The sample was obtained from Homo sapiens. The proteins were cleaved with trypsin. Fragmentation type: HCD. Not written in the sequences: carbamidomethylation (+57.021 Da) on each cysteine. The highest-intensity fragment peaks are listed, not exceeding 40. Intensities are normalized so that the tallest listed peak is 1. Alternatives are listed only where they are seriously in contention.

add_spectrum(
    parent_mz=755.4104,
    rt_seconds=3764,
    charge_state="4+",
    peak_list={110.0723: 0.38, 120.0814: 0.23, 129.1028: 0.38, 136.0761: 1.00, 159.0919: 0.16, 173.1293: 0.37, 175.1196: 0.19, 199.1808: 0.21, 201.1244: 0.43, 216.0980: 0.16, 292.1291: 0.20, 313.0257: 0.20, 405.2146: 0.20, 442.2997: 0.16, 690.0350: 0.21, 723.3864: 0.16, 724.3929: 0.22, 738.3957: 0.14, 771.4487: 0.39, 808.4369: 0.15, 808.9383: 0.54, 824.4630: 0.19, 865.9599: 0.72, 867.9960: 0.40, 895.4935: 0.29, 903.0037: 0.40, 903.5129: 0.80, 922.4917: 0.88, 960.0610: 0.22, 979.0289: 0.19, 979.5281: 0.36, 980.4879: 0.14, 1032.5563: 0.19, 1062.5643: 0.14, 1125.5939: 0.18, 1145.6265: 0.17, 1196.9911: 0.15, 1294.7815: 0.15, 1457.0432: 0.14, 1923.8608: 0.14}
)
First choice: (+42.01)-GMVKSLLYQILDGIHYLHANWVLHR
Estimated confidence: 90%
Modified residues: acetylation on the N-terminus
Intensity explained: 57%
Bonds covered: 11 of 24
Stretches of unproven order: G1-L7, Y8-Q9, G13-I14, H15-Y16, N20-H24
Explained peaks:
  110.0723 Imm-H
  136.0761 Imm-Y
  159.0919 Imm-W
  173.1293 internal-SL-CO
  175.1196 y_1
  201.1244 internal-SL
  292.1291 internal-YQ
  405.2146 internal-LYQ
  723.3864 y_11++
  771.4487 b_7
  808.4369 y_13++
  824.4630 y_6
  865.9599 y_14++
  895.4935 y_7
  922.4917 y_15++
  979.0289 y_16++
  979.5281 y_16++ isotope
  1032.5563 y_8
  1062.5643 b_9
  1145.6265 y_9